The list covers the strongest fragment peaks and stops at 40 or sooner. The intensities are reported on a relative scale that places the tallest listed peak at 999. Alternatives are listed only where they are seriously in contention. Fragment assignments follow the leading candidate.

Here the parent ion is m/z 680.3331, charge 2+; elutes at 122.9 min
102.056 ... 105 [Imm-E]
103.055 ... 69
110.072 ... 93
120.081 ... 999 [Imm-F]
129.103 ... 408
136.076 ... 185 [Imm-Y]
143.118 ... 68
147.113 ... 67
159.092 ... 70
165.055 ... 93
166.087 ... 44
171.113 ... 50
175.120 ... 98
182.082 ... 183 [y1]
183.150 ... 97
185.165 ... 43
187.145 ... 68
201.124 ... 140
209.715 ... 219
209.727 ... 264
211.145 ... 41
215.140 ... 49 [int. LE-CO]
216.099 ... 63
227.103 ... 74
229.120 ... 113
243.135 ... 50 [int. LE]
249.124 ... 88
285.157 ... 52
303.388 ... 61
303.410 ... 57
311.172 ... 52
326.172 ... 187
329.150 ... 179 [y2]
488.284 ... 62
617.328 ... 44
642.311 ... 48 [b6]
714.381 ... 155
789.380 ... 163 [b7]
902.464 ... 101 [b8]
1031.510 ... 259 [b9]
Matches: {"KPTDAEFLEFY": 0.99}
Theoretical neutral mass: 1358.6394 Da
Mass error: +9.0 ppm
Matched intensity: 44%
Backbone bonds with an ion: 5 of 10
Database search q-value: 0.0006
Cleavage: one end was not made by the enzyme

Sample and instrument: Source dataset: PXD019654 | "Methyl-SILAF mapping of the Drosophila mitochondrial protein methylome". This one is from Drosophila melanogaster. Enzyme used for proteolysis: trypsin. For these spectra the fragmentation method was HCD.